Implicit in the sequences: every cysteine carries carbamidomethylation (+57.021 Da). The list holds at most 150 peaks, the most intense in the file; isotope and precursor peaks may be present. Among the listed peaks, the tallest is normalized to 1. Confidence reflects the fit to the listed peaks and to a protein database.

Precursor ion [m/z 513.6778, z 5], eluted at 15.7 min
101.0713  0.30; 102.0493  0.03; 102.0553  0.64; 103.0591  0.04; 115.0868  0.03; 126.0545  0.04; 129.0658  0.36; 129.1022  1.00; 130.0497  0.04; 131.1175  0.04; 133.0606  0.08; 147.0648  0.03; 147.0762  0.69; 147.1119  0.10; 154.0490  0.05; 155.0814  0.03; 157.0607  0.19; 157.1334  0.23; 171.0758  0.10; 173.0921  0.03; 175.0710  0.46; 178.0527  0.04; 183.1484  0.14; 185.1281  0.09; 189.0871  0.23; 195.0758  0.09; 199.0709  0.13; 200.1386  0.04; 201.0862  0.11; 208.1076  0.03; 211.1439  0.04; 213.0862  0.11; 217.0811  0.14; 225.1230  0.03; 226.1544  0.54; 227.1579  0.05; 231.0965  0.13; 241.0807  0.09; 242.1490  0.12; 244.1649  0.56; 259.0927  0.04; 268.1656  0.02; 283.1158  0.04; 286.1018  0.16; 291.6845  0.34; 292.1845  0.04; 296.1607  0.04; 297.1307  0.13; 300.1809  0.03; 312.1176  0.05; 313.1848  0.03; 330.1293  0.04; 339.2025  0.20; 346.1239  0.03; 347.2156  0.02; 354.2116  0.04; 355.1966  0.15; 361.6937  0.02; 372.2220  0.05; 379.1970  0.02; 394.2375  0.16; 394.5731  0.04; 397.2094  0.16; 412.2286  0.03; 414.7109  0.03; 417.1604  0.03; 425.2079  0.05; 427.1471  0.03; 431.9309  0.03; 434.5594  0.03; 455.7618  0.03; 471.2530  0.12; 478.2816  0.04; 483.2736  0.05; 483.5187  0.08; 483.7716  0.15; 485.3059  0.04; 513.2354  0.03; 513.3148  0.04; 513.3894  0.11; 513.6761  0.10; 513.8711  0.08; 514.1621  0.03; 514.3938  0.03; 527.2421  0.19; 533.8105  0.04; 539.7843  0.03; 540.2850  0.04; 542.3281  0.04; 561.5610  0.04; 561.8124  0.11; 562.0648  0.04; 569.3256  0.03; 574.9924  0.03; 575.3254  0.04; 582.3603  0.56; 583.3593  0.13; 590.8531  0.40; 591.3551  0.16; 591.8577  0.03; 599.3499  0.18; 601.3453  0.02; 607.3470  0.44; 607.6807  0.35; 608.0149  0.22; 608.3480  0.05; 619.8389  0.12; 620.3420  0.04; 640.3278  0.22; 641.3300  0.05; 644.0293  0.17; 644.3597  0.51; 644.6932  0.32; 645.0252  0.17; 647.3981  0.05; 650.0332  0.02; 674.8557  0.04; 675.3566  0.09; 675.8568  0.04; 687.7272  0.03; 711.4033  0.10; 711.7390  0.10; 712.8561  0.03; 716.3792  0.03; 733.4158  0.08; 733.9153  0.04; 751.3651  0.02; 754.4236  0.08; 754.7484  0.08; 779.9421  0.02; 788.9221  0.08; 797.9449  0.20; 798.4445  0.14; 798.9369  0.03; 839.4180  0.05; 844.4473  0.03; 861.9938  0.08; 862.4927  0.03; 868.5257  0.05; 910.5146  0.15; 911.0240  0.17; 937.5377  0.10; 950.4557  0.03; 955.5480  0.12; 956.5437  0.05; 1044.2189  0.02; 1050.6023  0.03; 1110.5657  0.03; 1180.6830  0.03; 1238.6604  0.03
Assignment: SSEEAIQPKEGDIPKSSAKPIQPK
Estimated confidence: 0.99
Elemental formula: C111H186N30O39
Calculated monoisotopic mass: 2563.3493 Da
Error: +1.3 ppm
Matched intensity: 64%
Backbone bonds with an ion: 19 of 23
Protein: Thioredoxin domain-containing protein 2 (TXNDC2, Q86VQ3)
Location: 197-220
Species: Homo sapiens
Precursor neutral mass: 2563.353 Da
Order taken from the database: G11-D12, S17-K19
Annotation: immonium Q (101.0713), immonium E (102.0553), immonium E iso1 (103.0591), y1-H2O (129.1022), a2 (147.0762), y1 (147.1119), b2-H2O (157.0607), b2 (175.0710), y2-H2O (226.1544), y2-H2O iso1 (227.1579), y2 (244.1649), b3-H2O (286.1018), y5(2+) (291.6845), y5(2+) iso1 (292.1845), internal-EEA-H2O (312.1176), internal-AIQ (313.1848), internal-EEA (330.1293), internal-IQP (339.2025), internal-SEE (346.1239), y6-NH3(2+) (347.2156), y3-H2O (354.2116), y3-NH3 (355.1966), y3 (372.2220), y11(3+) (394.2375), y11(3+) iso1 (394.5731), internal-SEEA (417.1604), y12(3+) (431.9309), internal-PKSSA (471.2530), y9(2+) (478.2816), y4 (485.3059), precursor(5+) (513.6761), internal-PKEGD (527.2421), y10-NH3(2+) (533.8105), y10(2+) (542.3281), y16(3+) (574.9924), y16(3+) iso1 (575.3254), y5 (582.3603), y5 iso1 (583.3593), y11(2+) (590.8531), y11(2+) iso1 (591.3551), y11(2+) iso2 (591.8577), internal-PKSSAK (599.3499), y17(3+) (607.3470), y17(3+) iso1 (607.6807), y17(3+) iso2 (608.0149), y17(3+) iso3 (608.3480), internal-PKEGDI (640.3278), internal-PKEGDI iso1 (641.3300), y12(2+) (647.3981), y18(3+) (650.0332), y19(3+) (687.7272), y20(3+) (711.4033), y20(3+) iso1 (711.7390), y14(2+) (733.4158), y14(2+) iso1 (733.9153), y21(3+) (754.4236), y15-H2O(2+) (788.9221), y15(2+) (797.9449), y15(2+) iso1 (798.4445), y16(2+) (861.9938), y16(2+) iso1 (862.4927), y8 (868.5257), y17(2+) (910.5146), y17(2+) iso1 (911.0240), y9-H2O (937.5377), y9 (955.5480), y9 iso1 (956.5437), y11 (1180.6830)

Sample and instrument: The sample derives from Homo sapiens. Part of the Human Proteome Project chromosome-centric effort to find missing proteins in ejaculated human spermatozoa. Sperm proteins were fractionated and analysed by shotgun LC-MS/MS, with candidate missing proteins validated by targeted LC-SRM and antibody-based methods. The digesting enzyme was trypsin. Fragmentation: HCD.